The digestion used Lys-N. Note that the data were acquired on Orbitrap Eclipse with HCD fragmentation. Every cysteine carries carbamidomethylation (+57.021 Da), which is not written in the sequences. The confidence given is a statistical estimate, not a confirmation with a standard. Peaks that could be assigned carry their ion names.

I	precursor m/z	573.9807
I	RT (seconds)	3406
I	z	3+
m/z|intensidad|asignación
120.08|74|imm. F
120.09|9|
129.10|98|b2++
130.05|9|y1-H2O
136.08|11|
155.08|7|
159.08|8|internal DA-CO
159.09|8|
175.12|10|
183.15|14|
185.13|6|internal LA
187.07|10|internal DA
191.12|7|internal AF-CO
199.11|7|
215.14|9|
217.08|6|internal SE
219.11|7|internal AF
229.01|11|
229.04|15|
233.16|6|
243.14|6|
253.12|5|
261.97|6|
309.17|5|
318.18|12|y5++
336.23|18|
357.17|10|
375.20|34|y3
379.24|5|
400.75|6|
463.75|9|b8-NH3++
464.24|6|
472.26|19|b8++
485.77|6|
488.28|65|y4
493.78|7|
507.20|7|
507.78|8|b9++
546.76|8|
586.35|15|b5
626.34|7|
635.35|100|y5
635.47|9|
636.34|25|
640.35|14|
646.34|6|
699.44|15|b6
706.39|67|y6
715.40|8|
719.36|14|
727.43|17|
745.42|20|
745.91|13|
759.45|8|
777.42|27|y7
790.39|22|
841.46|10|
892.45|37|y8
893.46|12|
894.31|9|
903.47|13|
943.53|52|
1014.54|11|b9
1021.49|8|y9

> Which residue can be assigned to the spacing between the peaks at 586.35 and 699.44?
Subtraction gives 113.09, which matches the residue mass of leucine or isoleucine (L/I) (113.08).

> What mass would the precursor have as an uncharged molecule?
1718.920 Da, obtained as 3 × (m/z − 1.00728).

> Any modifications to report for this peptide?
Nope.

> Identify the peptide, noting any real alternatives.
KKISEIEDAAFLARE
Confidence in the match: 0.99

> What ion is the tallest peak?
For m/z 635.35, the assignment is y5: the last 5 residues (FLARE), charge 1+.